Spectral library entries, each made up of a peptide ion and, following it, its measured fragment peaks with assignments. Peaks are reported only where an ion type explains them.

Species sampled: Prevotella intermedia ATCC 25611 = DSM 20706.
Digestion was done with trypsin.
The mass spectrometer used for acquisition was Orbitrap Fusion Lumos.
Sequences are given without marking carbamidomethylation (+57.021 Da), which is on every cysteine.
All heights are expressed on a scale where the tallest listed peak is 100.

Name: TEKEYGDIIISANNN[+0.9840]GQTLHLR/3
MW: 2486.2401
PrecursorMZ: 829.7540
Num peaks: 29
136.076 21 immonium Y
175.119 30 y1
203.103 17 a2
231.098 16 b2
286.140 19 int. GDI
288.203 29 y2
412.741 25 y7++
421.209 17 int. KEY
425.262 55 y3
488.236 33 b4
538.347 24 y4
639.394 47 y5
651.300 18 b5
767.454 18 y6
823.348 59 b7
824.474 100 y7
918.422 14 b8-H2O
922.476 14 y8-NH3
936.432 99 b8
939.503 79 y8
1049.517 59 b9
1053.544 50 y9
1150.560 15 y10-NH3
1167.587 65 y10
1238.621 35 y11
1308.629 37 y12-NH3
1325.655 86 y12
1421.723 16 y13-NH3
1438.738 27 y13
Confidence: 0.99

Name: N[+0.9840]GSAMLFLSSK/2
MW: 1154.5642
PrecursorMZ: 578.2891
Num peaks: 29
104.053 14 immonium M
120.081 10 immonium F
129.102 11 y1-H2O
130.086 11 y1-NH3
131.081 11 int. SA-CO
145.061 30 a2
147.113 19 y1
159.076 13 int. SA
173.056 47 b2
232.093 15 a3
234.145 36 y2
242.077 61 b3-H2O
245.132 9 int. ML
260.088 35 b3
261.160 16 int. LF
290.117 9 int. SAM
313.115 57 b4-H2O
321.177 89 y3
331.125 14 b4
392.200 17 int. MLF
434.261 46 y4
444.154 10 b5-H2O
462.165 13 b5
581.330 90 y5
694.414 97 y6
825.455 100 y7
896.492 30 y8
897.496 35 y8 isotope
983.523 18 y9
Confidence: 0.99